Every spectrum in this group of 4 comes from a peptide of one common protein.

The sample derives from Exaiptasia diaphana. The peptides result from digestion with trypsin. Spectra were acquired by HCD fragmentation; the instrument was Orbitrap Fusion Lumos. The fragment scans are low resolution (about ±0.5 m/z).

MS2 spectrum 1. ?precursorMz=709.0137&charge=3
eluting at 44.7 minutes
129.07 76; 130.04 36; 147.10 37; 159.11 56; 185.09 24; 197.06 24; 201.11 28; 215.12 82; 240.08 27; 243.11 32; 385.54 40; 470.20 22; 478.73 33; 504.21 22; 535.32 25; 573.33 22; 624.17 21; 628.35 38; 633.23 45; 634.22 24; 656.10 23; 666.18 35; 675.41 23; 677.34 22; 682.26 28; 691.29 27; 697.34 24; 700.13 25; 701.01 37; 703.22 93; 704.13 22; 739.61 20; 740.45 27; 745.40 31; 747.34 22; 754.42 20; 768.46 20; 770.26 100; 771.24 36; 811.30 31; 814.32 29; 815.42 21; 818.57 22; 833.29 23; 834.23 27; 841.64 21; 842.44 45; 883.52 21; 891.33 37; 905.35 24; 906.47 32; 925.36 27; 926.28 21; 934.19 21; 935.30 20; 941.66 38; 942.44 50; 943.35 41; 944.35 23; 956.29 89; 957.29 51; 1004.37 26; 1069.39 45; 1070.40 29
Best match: ELAEKEDQILWHENNEK, confident, 99%
Peak annotations:
- 129.07: y1-H2O+
- 147.10: y1+
- 159.11: imm W
- 215.12: a2+
- 243.11: b2+
- 478.73: y7++
- 504.21: y4+
- 535.32: y8++
- 628.35: y15+++
- 633.23: y5+
- 634.22: y5+ M+1
- 656.10: y10++
- 666.18: y16+++
- 682.26: b6-H2O+
- 700.13: b6+
- 703.22: prec-H2O+++
- 747.34: b12++
- 770.26: y6+
- 771.24: y6+ M+1
- 811.30: b13++
- 906.47: y14++
- 925.36: b15++ or b8-H2O+
- 942.44: y15++
- 956.29: y7+
- 957.29: y7+ M+1
- 1069.39: y8+
- 1070.40: y8+ M+1

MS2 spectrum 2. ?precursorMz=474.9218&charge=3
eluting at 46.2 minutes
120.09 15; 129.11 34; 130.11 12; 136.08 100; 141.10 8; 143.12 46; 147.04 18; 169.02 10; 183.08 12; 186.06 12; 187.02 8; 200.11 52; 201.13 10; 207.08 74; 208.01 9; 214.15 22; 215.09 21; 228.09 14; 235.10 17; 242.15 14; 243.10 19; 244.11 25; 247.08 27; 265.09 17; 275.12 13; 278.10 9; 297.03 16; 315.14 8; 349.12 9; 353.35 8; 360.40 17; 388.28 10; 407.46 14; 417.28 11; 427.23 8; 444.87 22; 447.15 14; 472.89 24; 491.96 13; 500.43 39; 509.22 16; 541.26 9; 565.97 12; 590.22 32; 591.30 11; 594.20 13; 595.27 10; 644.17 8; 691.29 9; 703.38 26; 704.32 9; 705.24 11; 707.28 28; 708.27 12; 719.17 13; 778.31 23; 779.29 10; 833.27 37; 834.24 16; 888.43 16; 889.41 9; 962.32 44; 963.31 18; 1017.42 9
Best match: EYIEGQLDSLKK, confident, 98%
Peak annotations:
- 129.11: y1-H2O+
- 136.08: imm Y
- 147.04: y1+
- 265.09: a2+
- 275.12: y2+
- 388.28: y3+
- 417.28: b7++
- 444.87: y8++
- 500.43: y9-H2O++
- 509.22: y9++ or b9-H2O++
- 565.97: y10++ or b10-H2O++
- 590.22: y5+
- 591.30: y5+ M+1
- 703.38: y6+
- 704.32: y6+ M+1
- 833.27: b7+
- 834.24: b7+ M+1
- 888.43: y8+
- 889.41: y8+ M+1
- 1017.42: y9+ or b9-H2O+

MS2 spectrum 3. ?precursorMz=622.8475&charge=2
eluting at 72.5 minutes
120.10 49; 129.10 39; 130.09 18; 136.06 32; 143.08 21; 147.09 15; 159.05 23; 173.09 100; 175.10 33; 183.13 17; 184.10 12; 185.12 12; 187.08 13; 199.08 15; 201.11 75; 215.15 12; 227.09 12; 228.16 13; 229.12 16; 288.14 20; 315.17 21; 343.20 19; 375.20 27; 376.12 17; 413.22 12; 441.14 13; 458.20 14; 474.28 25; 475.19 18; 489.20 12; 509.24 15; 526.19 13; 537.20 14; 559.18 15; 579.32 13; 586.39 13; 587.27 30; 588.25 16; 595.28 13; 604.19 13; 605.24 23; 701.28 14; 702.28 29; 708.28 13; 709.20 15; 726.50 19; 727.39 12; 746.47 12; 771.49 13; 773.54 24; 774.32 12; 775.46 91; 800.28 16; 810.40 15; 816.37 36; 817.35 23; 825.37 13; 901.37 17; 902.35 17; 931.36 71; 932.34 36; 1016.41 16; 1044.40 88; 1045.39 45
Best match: SILDNDLVSLR, confident, 99%
Peak annotations:
- 173.09: a2+
- 175.10: y1+
- 183.13: b2-H2O+
- 201.11: b2+
- 288.14: y2+
- 375.20: y3+
- 474.28: y4+
- 526.19: b5-NH3+
- 579.32: y10++
- 587.27: y5+
- 702.28: y6+
- 771.49: b7+
- 816.37: y7+
- 817.35: y7+ M+1
- 931.36: y8+
- 932.34: y8+ M+1
- 1044.40: y9+
- 1045.39: y9+ M+1

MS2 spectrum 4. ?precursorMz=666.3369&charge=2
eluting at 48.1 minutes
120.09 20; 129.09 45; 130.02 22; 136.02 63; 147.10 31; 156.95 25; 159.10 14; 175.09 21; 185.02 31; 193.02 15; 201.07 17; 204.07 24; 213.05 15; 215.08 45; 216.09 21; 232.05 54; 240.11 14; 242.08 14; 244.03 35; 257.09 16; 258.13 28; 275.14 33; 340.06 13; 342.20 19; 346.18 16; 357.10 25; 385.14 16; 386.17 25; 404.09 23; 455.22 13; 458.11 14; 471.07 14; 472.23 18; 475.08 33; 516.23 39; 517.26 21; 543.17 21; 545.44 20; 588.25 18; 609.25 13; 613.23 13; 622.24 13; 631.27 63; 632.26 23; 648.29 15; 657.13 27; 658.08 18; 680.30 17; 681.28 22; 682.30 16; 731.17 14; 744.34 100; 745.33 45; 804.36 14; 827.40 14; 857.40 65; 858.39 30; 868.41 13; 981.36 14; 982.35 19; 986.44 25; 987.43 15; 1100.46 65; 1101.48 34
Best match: AC[Carbamidomethyl]NEILDLQQK, confident, 99%
Peak annotations:
- 129.09: y1-H2O+
- 147.10: y1+
- 204.07: a2+
- 232.05: b2+
- 257.09: y2-H2O+
- 275.14: y2+
- 346.18: b3+
- 385.14: y3-H2O+
- 386.17: y3-NH3+
- 458.11: b4-NH3+
- 475.08: b4+
- 516.23: y4+
- 588.25: b5+
- 613.23: y5-H2O+
- 631.27: y5+
- 632.26: y5+ M+1
- 657.13: prec-H2O++
- 744.34: y6+
- 745.33: y6+ M+1
- 857.40: y7+
- 858.39: y7+ M+1
- 986.44: y8+
- 987.43: y8+ M+1
- 1100.46: y9+
- 1101.48: y9+ M+1

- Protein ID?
  Uncharacterized protein (A0A913WWE5).